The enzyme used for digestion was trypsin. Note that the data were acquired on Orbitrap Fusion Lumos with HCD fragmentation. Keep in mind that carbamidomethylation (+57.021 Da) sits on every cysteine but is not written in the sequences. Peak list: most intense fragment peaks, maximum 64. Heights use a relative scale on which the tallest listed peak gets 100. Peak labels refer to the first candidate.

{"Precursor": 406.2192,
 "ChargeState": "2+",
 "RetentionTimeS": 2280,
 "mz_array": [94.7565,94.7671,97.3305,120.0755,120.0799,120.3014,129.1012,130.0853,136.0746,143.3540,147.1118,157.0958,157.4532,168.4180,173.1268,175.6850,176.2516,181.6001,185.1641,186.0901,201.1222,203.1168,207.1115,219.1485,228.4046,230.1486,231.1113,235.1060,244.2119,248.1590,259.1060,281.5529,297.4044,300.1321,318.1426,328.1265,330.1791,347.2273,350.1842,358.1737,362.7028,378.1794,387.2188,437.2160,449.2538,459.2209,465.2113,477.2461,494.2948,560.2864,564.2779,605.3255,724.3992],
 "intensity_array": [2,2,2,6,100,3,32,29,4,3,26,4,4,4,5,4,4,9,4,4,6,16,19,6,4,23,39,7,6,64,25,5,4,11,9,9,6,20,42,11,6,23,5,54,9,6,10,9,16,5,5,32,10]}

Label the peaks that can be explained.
{"120.0799": "imm. F", "129.1012": "y_1-H2O", "130.0853": "y_1-NH3", "147.1118": "y_1", "173.1268": "int VT-CO", "201.1222": "int VT", "203.1168": "int FT(-18.01)-CO", "207.1115": "a_2", "230.1486": "y_2-H2O", "231.1113": "int FT(-18.01)", "235.1060": "b_2", "248.1590": "y_2", "300.1321": "b_3-H2O", "318.1426": "b_3", "330.1791": "int T(-18.01)FV", "347.2273": "y_3", "362.7028": "y_6 2+", "378.1794": "int FT(-18.01)F", "437.2160": "a_4", "465.2113": "b_4", "477.2461": "int FT(-18.01)FV", "494.2948": "y_4", "564.2779": "b_5", "724.3992": "y_6"}

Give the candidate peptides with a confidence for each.
SFT(-18.01)FVTK, probability 0.90